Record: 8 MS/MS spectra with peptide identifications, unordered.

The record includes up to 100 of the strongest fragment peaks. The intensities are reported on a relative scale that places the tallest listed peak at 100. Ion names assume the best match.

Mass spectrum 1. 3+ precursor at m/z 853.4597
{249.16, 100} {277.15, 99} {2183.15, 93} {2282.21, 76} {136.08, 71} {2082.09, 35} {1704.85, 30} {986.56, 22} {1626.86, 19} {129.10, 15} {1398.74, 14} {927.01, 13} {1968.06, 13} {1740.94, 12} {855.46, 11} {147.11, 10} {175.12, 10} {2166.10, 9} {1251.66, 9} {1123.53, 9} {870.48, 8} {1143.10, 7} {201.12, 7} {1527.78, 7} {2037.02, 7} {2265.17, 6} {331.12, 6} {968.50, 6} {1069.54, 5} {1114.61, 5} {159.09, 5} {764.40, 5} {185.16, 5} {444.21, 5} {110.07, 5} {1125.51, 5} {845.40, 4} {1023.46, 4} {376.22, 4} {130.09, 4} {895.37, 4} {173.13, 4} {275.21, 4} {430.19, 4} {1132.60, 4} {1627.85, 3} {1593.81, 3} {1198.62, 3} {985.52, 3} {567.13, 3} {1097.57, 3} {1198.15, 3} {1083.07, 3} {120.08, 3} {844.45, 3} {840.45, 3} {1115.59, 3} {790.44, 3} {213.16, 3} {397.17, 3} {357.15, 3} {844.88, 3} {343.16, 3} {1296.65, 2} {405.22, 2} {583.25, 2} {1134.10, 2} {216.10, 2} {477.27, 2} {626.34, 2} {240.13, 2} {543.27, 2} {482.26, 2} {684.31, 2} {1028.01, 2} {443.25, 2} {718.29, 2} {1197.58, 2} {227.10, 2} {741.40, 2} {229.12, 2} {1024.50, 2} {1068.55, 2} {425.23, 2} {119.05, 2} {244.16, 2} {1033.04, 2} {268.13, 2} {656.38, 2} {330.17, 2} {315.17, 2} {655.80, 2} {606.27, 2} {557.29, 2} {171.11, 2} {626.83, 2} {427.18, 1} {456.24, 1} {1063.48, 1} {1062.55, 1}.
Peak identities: 147.11 is y1, 275.21 is y2, 790.44 is y6, 986.56 is y8, 1114.61 is y9, 1251.66 is y10, 626.34 is y10++, 1398.74 is y11, 1527.78 is y12, 764.40 is y12++, 1626.86 is y13, 870.48 is y14++, 927.01 is y15++, 1968.06 is y16, 2082.09 is y17, 2282.21 is y19, 1198.15 is y20++, 277.15 is b2, 376.22 is b3, 477.27 is b4, 2183.15 is b18, 129.10 is y1-H2O, 130.09 is y1-NH3, 1097.57 is y9-NH3, 1033.04 is y17-NH3++, 2265.17 is y19-NH3, 1132.60 is y19-H2O++, 2037.02 is b17-NH3, 2166.10 is b18-NH3, 1083.07 is b18-H2O++, 249.16 is a2, 173.13 is int. VT-CO, 185.16 is int. LV-CO, 201.12 is int. VT, 213.16 is int. LV, 216.10 is int. TN, 229.12 is int. DL, 315.17 is int. VTN, 331.12 is int. TND, 343.16 is int. NDL, 430.19 is int. VTND, 444.21 is int. TNDL, 456.24 is int. NDLL, 110.07 is imm. H, 120.08 is imm. F, 136.08 is imm. Y
What it could be:
1) YLVTNDLLVEFHQPVREETKK (confident)
Chemical formula: C116H184N30O35; Explained intensity: 78%; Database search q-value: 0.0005; Order not fixed by the main ion series: P14-V15, R16-E18

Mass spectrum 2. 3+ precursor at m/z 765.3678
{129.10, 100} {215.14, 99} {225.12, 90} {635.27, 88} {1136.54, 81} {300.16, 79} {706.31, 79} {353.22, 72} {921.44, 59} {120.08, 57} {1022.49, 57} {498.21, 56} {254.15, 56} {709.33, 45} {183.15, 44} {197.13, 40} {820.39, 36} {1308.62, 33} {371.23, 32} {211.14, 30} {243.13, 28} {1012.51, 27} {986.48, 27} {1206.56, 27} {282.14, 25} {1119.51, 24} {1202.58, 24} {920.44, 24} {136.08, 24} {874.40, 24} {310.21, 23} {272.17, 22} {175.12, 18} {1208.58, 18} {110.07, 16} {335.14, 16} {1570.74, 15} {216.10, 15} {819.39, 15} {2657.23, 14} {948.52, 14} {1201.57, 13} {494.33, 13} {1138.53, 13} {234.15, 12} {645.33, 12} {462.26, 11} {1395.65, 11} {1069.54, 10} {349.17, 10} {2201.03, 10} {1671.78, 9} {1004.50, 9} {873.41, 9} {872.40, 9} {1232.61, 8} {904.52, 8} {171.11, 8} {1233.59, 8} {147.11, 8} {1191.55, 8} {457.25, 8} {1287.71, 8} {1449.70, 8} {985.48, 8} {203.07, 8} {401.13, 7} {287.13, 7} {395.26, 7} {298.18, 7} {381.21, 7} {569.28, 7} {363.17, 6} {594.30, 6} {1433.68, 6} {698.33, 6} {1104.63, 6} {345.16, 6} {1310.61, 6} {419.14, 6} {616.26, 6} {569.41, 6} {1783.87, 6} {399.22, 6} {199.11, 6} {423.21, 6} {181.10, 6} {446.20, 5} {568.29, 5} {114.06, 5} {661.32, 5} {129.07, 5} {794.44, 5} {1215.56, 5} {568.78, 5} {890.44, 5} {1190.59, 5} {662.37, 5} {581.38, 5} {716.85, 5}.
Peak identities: 147.11 is y1, 234.15 is y2, 349.17 is y3, 462.26 is y4, 662.37 is y6, 890.44 is y8, 1004.50 is y9, 1232.61 is y12, 1395.65 is y13, 698.33 is y13++, 114.06 is b1, 616.26 is b7, 1119.51 is b12, 129.10 is y1-H2O, 986.48 is y9-H2O, 1215.56 is y12-NH3, 136.08 is imm. Y
What it could be:
1) [+42.0106]-ASDGSGVVALYGGNNNNSILDSK (probable)
Chemical formula: C95H152N28O38; Explained intensity: 13%; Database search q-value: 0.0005; Order not fixed by the main ion series: S2-V7, V8-L10, G13-N14, S18-I19

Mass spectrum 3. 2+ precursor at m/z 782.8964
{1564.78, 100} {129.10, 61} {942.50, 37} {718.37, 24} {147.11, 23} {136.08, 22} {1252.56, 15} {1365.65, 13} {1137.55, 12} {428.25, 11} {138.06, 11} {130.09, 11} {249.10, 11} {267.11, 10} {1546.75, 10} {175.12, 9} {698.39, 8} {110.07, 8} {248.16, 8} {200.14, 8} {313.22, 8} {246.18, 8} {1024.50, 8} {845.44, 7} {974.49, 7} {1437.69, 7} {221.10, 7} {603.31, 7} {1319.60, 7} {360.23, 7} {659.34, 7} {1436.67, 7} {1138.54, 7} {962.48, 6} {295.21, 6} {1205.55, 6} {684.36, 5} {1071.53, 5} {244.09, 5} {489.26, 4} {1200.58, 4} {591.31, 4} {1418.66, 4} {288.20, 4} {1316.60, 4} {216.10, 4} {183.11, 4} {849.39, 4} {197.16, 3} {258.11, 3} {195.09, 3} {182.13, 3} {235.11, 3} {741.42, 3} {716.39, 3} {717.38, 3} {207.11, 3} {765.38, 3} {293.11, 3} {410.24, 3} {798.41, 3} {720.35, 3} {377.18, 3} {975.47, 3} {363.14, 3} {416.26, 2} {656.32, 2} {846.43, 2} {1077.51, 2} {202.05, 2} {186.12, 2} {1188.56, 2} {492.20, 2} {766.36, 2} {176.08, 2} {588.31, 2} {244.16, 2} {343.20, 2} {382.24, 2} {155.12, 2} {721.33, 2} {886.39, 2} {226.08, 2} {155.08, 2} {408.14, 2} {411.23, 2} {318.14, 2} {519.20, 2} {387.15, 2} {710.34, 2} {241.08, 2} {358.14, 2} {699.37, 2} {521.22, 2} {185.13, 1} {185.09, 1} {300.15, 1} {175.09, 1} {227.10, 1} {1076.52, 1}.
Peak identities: 147.11 is y1, 246.18 is y2, 360.23 is y3, 489.26 is y4, 603.31 is y5, 716.39 is y6, 845.44 is y7, 974.49 is y8, 1137.55 is y9, 1252.56 is y10, 1365.65 is y11, 1436.67 is y12, 200.14 is b2, 313.22 is b3, 428.25 is b4, 591.31 is b5, 720.35 is b6, 849.39 is b7, 962.48 is b8, 1076.52 is b9, 1205.55 is b10, 1319.60 is b11, 1418.66 is b12, 129.10 is y1-H2O, 130.09 is y1-NH3, 343.20 is y3-NH3, 698.39 is y6-H2O, 699.37 is y6-NH3, 710.34 is y12-NH3++, 182.13 is b2-H2O, 183.11 is b2-NH3, 295.21 is b3-H2O, 410.24 is b4-H2O, 411.23 is b4-NH3, 1188.56 is b10-NH3, 1564.78 is parent, 408.14 is int. DYE, 521.22 is int. LDYE, 136.08 is imm. Y, 1437.69 is y12 iso1
What it could be:
1) KALDYEELNENVK (confident)
Chemical formula: C68H109N17O25; Explained intensity: 60%; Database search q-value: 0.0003; Order not fixed by the main ion series: none

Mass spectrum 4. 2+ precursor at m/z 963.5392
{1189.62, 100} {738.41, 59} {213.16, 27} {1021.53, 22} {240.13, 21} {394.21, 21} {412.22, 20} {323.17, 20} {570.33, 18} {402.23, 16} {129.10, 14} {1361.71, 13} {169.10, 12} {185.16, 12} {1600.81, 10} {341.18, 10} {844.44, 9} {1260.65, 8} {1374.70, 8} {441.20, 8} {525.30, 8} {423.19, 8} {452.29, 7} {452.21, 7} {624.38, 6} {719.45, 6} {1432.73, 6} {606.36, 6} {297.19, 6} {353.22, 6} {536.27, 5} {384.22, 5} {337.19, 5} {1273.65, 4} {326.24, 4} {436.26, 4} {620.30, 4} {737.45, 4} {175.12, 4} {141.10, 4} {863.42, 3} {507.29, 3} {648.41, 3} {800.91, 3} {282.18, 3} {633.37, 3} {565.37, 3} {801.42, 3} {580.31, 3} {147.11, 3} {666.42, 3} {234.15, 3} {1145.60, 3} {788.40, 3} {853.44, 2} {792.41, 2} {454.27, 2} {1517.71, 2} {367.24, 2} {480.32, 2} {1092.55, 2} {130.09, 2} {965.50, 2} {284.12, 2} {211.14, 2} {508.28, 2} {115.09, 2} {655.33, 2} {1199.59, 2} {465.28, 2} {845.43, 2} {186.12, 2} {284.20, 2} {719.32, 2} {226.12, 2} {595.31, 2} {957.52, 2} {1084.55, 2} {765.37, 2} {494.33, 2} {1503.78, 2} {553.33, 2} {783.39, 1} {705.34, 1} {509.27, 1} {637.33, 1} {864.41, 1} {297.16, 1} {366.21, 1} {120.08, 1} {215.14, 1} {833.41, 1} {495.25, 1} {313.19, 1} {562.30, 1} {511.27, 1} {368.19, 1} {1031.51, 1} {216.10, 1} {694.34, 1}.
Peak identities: 234.15 is y2, 402.23 is y4, 570.33 is y6, 738.41 is y8, 853.44 is y9, 1021.53 is y11, 511.27 is y11++, 1092.55 is y12, 1189.62 is y13, 595.31 is y13++, 1260.65 is y14, 1361.71 is y15, 1432.73 is y16, 1503.78 is y17, 1600.81 is y18, 800.91 is y18++, 213.16 is b2, 326.24 is b3, 494.33 is b5, 565.37 is b6, 666.42 is b7, 737.45 is b8, 384.22 is y4-H2O, 792.41 is y18-NH3++, 648.41 is b7-H2O, 719.45 is b8-H2O, 185.16 is a2, 141.10 is int. PA-CO, 169.10 is int. PA, 211.14 is int. LP, 240.13 is int. PAA, 282.18 is int. LPA, 284.12 is int. PAD, 297.19 is int. PAK, 337.19 is int. APAP, 341.18 is int. PAAT, 353.22 is int. LPAA, 412.22 is int. PAATA, 452.21 is int. PAPAD, 465.28 is int. PAPAK, 509.27 is int. PAATAP
What it could be:
1) LVLPAATAPAPADPAPAPAKS (confident)
Chemical formula: C88H144N22O26; Explained intensity: 67%; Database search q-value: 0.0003; Order not fixed by the main ion series: L1-V2, P11-A12, P14-A15, P16-A17, P18-A19, K20-S21

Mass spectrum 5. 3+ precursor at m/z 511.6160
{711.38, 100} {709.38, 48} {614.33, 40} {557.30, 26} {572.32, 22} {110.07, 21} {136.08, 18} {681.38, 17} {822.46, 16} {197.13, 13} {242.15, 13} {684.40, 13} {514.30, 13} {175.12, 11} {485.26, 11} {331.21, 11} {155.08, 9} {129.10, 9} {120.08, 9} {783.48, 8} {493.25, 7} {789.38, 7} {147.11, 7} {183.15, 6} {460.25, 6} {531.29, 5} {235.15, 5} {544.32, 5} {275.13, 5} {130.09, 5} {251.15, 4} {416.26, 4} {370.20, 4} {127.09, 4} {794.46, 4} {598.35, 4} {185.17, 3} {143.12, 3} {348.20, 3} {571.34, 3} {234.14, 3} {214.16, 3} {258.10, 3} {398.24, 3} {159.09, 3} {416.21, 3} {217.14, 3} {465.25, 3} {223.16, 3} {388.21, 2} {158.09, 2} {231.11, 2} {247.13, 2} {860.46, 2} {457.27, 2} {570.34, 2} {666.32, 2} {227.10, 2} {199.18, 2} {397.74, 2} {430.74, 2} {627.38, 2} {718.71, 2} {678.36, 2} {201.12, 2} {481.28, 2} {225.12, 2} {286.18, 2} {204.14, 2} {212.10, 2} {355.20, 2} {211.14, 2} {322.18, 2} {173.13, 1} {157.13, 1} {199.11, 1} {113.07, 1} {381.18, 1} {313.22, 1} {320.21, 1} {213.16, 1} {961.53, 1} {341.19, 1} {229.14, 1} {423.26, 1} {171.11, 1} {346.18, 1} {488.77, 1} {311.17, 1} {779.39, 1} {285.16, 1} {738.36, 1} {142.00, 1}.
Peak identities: 175.12 is y1, 331.21 is y3, 460.25 is y4, 557.30 is y5, 614.33 is y6, 711.38 is y7, 961.53 is y9, 225.12 is b2, 322.18 is b3, 572.32 is b5, 709.38 is b6, 822.46 is b7, 488.77 is b9++, 158.09 is y1-NH3, 197.13 is a2, 544.32 is a5, 681.38 is a6, 794.46 is a7, 127.09 is int. PG-CO, 155.08 is int. PG, 183.15 is int. LP-CO, 199.11 is int. PE-CO, 211.14 is int. LP, 223.16 is int. IH-CO, 227.10 is int. PE, 247.13 is int. HH-CO, 251.15 is int. IH, 275.13 is int. HH, 348.20 is int. PIH, 381.18 is int. PGPE, 388.21 is int. IHH, 485.26 is int. PIHH, 598.35 is int. PIHHI, 110.07 is imm. H
What it could be:
1) [-17.0265]-QLPIHHIPGPEGVR (confident)
Chemical formula: C70H109N21O18; Explained intensity: 66%; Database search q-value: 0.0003; Order not fixed by the main ion series: Q1-L2, I4-H5, G12-V13

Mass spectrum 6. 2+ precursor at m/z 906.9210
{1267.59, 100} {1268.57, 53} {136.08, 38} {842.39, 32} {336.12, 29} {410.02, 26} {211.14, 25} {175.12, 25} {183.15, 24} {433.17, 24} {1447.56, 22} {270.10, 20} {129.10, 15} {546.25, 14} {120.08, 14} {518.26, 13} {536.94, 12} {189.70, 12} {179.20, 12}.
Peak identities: 175.12 is y1, 842.39 is y6, 1267.59 is y10, 336.12 is b3, 433.17 is b4, 546.25 is b5, 518.26 is a5, 183.15 is int. PL-CO, 211.14 is int. PL, 120.08 is imm. F, 136.08 is imm. Y
What it could be:
1) YGDPLPDNVWYGFNR (probable)
Chemical formula: C85H113N21O24; Explained intensity: 66%; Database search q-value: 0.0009; Order not fixed by the main ion series: Y1-D3, P6-V9, W10-N14

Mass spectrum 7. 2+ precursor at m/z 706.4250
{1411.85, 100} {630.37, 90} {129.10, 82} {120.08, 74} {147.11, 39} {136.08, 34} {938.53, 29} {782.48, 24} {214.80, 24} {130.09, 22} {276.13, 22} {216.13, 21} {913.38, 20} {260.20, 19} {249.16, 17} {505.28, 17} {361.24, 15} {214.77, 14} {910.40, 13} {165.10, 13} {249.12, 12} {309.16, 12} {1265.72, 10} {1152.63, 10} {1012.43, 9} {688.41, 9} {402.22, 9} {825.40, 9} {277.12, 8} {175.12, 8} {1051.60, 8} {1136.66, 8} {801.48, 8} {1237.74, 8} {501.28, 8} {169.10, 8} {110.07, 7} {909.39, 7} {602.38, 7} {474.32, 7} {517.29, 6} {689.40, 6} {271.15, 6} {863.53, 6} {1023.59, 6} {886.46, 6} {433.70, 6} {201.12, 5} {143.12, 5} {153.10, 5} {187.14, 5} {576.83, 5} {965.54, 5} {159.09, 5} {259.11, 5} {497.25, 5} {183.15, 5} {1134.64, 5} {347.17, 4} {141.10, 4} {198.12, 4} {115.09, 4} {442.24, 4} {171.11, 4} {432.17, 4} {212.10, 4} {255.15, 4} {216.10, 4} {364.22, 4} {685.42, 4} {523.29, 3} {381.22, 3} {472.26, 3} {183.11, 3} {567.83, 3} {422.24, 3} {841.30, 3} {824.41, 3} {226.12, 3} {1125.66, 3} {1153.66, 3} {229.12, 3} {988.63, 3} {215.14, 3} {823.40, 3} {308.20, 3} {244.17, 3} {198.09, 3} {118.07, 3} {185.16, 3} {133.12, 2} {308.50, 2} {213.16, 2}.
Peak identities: 147.11 is y1, 260.20 is y2, 361.24 is y3, 474.32 is y4, 685.42 is y6, 782.48 is y7, 271.15 is b2, 517.29 is b4, 630.37 is b5, 364.22 is b6++, 938.53 is b8, 1051.60 is b9, 1152.63 is b10, 576.83 is b10++, 1265.72 is b11, 129.10 is y1-H2O, 130.09 is y1-NH3, 1134.64 is b10-H2O, 567.83 is b10-H2O++, 602.38 is a5, 1237.74 is a11, 308.20 is int. LPP, 309.16 is int. PPN, 523.29 is int. PPNLT, 120.08 is imm. F
What it could be:
1) NRFVLPPNLTLK (confident)
Chemical formula: C66H110N18O16; Explained intensity: 46%; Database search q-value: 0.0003; Order not fixed by the main ion series: N1-R2, F3-V4, P7-N8

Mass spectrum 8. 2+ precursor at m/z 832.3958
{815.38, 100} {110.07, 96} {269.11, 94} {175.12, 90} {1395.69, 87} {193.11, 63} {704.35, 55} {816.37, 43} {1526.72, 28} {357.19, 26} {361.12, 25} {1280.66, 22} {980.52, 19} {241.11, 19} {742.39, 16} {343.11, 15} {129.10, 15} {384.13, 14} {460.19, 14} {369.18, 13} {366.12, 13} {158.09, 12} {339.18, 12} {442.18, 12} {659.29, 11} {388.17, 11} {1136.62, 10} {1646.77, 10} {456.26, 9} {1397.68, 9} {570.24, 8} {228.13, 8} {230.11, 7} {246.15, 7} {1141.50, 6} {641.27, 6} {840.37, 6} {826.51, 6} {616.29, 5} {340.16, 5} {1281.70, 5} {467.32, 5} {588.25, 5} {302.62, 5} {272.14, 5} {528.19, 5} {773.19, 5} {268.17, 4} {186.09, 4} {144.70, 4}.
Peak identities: 175.12 is y1, 980.52 is y8, 1136.62 is y10, 1280.66 is y12, 1395.69 is y13, 1526.72 is y14, 269.11 is b2, 384.13 is b3, 528.19 is b5, 158.09 is y1-NH3, 272.14 is y2-NH3, 366.12 is b3-H2O, 241.11 is a2, 110.07 is imm. H
What it could be:
1) HMDGSGVNTYTLVNR (probable)
Chemical formula: C69H110N22O24S; Explained intensity: 48%; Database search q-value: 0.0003; Order not fixed by the main ion series: G4-S5, G6-V7, N8-N14

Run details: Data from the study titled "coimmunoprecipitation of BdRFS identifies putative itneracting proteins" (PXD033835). Sampled organism(s): Brachypodium distachyon. Cleaved with trypsin. Which instrument? Q Exactive HF. Fragment m/z values are singly charged equivalents where a charge could be assigned, and as recorded otherwise.